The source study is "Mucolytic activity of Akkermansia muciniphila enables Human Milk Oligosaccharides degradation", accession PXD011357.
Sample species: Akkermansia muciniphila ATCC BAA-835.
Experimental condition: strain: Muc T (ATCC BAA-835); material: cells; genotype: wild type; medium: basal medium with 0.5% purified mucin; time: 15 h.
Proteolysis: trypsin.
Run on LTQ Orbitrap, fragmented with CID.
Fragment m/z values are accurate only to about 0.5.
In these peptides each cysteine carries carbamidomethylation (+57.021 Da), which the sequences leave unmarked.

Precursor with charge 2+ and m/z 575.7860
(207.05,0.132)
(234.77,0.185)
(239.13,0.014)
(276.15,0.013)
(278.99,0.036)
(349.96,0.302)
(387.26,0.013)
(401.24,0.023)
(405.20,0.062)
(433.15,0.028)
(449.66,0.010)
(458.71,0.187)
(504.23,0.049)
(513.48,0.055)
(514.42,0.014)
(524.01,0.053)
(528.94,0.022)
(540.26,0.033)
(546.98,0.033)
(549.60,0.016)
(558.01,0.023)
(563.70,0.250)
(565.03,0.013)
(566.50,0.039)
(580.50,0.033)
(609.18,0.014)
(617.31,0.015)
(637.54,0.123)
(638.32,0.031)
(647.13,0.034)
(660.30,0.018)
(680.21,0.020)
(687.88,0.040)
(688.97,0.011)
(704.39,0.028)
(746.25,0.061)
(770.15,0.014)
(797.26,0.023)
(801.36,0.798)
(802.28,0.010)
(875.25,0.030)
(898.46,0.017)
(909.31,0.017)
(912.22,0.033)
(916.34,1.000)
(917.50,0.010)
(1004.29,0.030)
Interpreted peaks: y3 +EEK = 405.20, y4 +V = 504.23, y6 +SL = 704.39, y7 +P = 801.36, y7++ = 401.24, y8 +D = 916.34, y8++ = 458.71, y9++ +Y = 540.26, b2 +AY = 234.77, b3 +D = 349.96, b6 +PSL = 647.13, b7 +V = 746.25, b8 +E = 875.25, b9 +E = 1004.29, a2 = 207.05, y7 isotope = 802.28, y8 isotope = 917.50
Peptide matches:
* AYDPSLVEEK (firm, 99%)
PTMs: none
Matched intensity: 74%
Backbone bonds with an ion: 8 of 9
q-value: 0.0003
Source protein: Valine--tRNA ligase (valS, B2UMS7)